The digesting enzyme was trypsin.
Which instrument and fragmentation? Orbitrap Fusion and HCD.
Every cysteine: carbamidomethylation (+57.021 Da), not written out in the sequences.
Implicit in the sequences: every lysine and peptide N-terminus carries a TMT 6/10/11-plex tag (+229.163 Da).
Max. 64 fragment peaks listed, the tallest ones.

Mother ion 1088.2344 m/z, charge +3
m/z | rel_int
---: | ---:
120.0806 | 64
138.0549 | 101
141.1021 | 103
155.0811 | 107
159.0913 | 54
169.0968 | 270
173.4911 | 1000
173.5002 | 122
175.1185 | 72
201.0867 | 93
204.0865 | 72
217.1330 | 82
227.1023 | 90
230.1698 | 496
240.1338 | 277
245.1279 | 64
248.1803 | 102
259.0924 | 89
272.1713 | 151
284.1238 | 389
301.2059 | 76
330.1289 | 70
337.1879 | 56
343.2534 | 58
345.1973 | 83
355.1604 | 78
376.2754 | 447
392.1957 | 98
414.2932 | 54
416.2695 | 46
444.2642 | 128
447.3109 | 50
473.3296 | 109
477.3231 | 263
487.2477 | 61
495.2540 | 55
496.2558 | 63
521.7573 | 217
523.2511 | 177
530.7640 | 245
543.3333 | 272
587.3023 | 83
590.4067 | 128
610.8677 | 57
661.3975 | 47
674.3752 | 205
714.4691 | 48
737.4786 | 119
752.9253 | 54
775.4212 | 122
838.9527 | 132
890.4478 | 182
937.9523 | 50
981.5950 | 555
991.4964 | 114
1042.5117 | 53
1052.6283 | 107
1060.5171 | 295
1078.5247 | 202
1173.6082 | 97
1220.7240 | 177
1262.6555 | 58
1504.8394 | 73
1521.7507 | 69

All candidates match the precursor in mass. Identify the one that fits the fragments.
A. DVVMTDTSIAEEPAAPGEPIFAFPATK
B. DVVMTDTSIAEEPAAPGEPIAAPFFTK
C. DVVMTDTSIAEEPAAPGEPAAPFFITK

Result: C, DVVMTDTSIAEEPAAPGEPAAPFFITK. Count of matched b and y ions: 13 for A, 13 for B and 17 for C.

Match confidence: almost certain
Interpreted peaks:
* 376.2754 = y1
* 477.3231 = y2
* 590.4067 = y3
* 737.4786 = y4
* 981.5950 = y6
* 1052.6283 = y7
* 1220.7240 = y9
* 610.8677 = y9++
* 345.1973 = b1
* 444.2642 = b2
* 543.3333 = b3
* 674.3752 = b4
* 775.4212 = b5
* 890.4478 = b6
* 991.4964 = b7
* 1078.5247 = b8
* 1262.6555 = b10
* 1060.5171 = b8-H2O
* 1173.6082 = b9-H2O
* 416.2695 = a2
* 240.1338 = int. PAA
* 284.1238 = int. PGE
* 330.1289 = int. AEE
* 337.1879 = int. PAAP
* 355.1604 = int. APGE
* 392.1957 = int. PFF
* 523.2511 = int. PAAPGE
* 120.0806 = immonium F
* 230.1698 = cleaved tag